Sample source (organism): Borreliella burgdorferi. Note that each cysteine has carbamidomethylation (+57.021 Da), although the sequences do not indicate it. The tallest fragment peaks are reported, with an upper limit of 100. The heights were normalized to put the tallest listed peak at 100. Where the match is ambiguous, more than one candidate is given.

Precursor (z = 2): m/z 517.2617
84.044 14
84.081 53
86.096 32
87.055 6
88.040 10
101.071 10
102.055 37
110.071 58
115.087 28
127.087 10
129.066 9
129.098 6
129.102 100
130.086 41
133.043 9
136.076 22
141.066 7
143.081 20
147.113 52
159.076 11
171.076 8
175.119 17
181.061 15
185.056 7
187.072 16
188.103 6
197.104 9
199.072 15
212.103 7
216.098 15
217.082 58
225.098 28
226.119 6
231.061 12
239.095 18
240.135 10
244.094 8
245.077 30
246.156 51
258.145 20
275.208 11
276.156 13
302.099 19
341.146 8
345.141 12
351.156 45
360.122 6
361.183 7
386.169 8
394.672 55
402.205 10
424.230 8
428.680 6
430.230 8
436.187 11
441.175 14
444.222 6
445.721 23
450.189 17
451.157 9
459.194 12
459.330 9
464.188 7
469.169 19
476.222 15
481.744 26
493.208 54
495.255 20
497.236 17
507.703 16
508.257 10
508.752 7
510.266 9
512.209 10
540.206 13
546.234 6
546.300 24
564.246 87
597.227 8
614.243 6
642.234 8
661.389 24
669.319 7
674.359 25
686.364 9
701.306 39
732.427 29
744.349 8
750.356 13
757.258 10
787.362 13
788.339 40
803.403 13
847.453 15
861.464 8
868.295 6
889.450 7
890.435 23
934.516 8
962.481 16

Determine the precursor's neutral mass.
From (m/z − 1.00728) × 2 we get 1032.509 Da.

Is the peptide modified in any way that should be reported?
Yes. What should be reported: deamidation on N2.

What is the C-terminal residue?
Lysine, K.

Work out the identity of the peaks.
147.113 → y1
275.208 → y2
459.330 → y4
661.389 → y6
732.427 → y7
847.453 → y8
424.230 → y8²⁺
962.481 → y9
481.744 → y9²⁺
187.072 → b2
302.099 → b3
129.102 → y1-H2O
130.086 → y1-NH3
159.076 → a2
508.257 → precursor-H2O²⁺
508.752 → precursor-NH3²⁺
84.081 → Imm-K-NH3
86.096 → Imm-L/I
88.040 → Imm-D

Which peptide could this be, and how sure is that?
1) AN(deam)DASDAIKK | secure

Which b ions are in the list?
b2 and b3.

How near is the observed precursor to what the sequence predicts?
That is an error of +0.1 ppm, since the calculated m/z is 517.2617.

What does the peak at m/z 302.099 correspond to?
The peak at m/z 302.099 is the ion b3, which here means the first 3 residues (AND), charge 1+.

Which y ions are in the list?
y1, y2, y4, y6, y7, y8 and y9.